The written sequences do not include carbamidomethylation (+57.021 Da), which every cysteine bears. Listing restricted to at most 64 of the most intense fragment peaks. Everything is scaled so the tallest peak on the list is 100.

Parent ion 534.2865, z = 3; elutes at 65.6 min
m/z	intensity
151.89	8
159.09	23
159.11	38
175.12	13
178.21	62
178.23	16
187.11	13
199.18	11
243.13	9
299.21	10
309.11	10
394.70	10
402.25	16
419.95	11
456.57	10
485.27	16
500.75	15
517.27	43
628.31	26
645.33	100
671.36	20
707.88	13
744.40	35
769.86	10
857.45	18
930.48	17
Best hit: SVK[GG]LEWVQDNIR
Certainty: 0.99
Alternatives: none
Mods: a diglycine remnant of ubiquitin on K3; Calculated monoisotopic mass: 1599.8369 Da; Mass error: +0.5 ppm; Share of listed intensity explained: 66%; Protein match: Pre-mRNA-processing factor 6 (PRPF6, O94906); Protein positions: 681-692; Protein's organism: Homo sapiens; Stretches of unproven order: S1-V2, K3-E5, N10-I11
Annotation:
| m/z | ion |
|---|---|
| 645.33 | y5 |
| 517.27 | y4 |
| 159.11 | a2 |
| 744.40 | y6 |
| 628.31 | y5-NH3 |
| 159.09 | imm(W) |
| 857.45 | b6 |
| 930.48 | y7 |
| 485.27 | K[GG]LE internal |
| 402.25 | y3 |
| 175.12 | y1 |
| 707.88 | y10²⁺ |
| 187.11 | b2 |
| 243.13 | LE internal |

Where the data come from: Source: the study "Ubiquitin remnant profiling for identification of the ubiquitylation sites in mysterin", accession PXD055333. In terms of species, the sample is from Homo sapiens. Digestion enzyme: trypsin. Which instrument and fragmentation? Orbitrap Fusion Lumos and HCD.